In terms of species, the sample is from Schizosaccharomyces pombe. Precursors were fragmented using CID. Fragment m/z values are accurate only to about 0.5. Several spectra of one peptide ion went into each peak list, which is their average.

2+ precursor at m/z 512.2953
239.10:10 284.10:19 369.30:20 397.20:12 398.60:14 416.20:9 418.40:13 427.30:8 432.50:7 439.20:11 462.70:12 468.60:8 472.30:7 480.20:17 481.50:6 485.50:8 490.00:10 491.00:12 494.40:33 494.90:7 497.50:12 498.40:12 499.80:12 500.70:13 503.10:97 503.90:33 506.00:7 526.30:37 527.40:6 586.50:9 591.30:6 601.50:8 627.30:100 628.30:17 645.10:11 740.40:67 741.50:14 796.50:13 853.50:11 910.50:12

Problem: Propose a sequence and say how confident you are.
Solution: IGILTSTYR (0.99)

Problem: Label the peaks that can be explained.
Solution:
627.30 y(5)
503.10 precursor-H2O(2+)
740.40 y(6)
526.30 y(4)
369.30 a(4)
284.10 b(3)
628.30 y(5) M+1
741.50 y(6) M+1
418.40 y(7)-H2O(2+)
910.50 y(8)
498.40 b(5)
397.20 b(4)
439.20 y(3)
853.50 y(7)
427.30 y(7)(2+)
527.40 y(4) M+1

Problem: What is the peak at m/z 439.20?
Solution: m/z: 439.20 | Ion: y(3) | Description: the last 3 residues (TYR), charge 1+

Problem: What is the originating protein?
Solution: Uncharacterized protein C576.02 (SPCC576.02, O74886), residues 114 to 122.

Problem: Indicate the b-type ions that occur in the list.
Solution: b3, b4 and b5.